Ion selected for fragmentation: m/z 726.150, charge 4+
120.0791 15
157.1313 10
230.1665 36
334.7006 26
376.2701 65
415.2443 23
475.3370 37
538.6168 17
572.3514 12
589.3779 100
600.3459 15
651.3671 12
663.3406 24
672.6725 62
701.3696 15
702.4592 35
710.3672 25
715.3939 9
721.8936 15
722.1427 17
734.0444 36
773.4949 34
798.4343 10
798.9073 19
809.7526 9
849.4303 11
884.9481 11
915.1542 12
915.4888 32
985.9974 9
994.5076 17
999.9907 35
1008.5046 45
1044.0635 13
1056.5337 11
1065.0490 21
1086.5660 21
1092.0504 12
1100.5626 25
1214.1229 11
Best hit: [+229.1629]-ANPRFPESLTRDTATEIAINVK[+229.1629] [probable]
PTMs: a TMT 6/10/11-plex tag on the N-terminus and a TMT 6/10/11-plex tag on K22; Formula: C122[13C]8H215N33[15N]2O39; Intensity explained: 86%; Bonds covered: 10 of 21; Protein: Diacylglycerol kinase eta (Dgkh, D3YXJ0); Position in protein: 1026-1047; Taxon: Mus musculus
Labelled peaks:
- 120.08: imm(F)
- 230.17: tag ion
- 334.70: b4++
- 376.27: y1
- 415.24: b2
- 475.34: y2
- 538.62: b12+++
- 572.35: y3-NH3
- 589.38: y3
- 651.37: b4-NH3
- 663.34: b10-NH3++
- 672.67: b16+++
- 702.46: y4
- 710.37: b17+++
- 721.89: parent-NH3++++
- 722.14: parent-NH3++++ iso1
- 734.04: b18+++
- 773.49: y5
- 798.43: b5-NH3
- 798.91: b12-NH3++
- 809.75: b20+++
- 849.43: b13-NH3++
- 884.95: b14-NH3++
- 999.99: b16-NH3++
- 1008.50: b16++
- 1044.06: y17++
- 1056.53: b17-NH3++
- 1065.05: b17++
- 1092.05: b18-NH3++
- 1100.56: b18++
- 1214.12: b20++

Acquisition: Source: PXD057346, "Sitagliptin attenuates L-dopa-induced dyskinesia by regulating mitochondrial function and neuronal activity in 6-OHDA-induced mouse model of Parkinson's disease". Species of origin: Mus musculus. Recorded for this sample: run type: fraction series; material: striatum; mixed conditions: vehicle + L-dopa and sitagliptin + L-dopa; fraction: fraction 07. The protein sample was treated with trypsin for digestion. Acquisition: HCD on Orbitrap Exploris 240.